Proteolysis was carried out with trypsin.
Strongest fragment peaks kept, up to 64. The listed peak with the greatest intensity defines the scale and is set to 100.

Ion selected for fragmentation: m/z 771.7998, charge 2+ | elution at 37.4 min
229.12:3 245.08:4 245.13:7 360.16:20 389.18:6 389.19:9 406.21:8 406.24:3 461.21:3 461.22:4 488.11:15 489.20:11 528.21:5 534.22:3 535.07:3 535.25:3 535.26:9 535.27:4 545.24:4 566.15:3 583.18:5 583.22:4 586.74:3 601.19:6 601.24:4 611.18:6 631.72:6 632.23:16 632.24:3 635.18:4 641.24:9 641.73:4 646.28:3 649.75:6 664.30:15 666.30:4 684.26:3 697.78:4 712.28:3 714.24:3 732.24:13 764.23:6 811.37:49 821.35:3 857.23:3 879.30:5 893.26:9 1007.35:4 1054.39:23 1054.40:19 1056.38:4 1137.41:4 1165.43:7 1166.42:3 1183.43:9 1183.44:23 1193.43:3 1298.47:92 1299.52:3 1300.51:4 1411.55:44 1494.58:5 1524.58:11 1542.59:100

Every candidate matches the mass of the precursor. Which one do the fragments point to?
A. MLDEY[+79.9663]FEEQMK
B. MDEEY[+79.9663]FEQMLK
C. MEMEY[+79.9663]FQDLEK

A. b and y ions matched to peaks: 14 for A, 1 for B and 1 for C.

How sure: 0.99
Fragment ions: int(DE) (245.08), b2 (245.13), b3 (360.16), y3-NH3 (389.19), y3 (406.21), a4 (461.21), int(DEY[+79.9663]) (488.11), b4 (489.20), int(FEEQ) (534.22), y4 (535.26), y8-H2O 2+ (583.22), int(LDEY[+79.9663]) (601.19), int(DEY[+79.9663]F) (635.18), y5-H2O (646.28), y5 (664.30), b5 (732.24), y6 (811.37), b6 (879.30), y7 (1054.39), b8 (1137.41), y8-H2O (1165.43), y8-NH3 (1166.42), y8 (1183.44), y9 (1298.47), y10 (1411.55), prec (1542.59)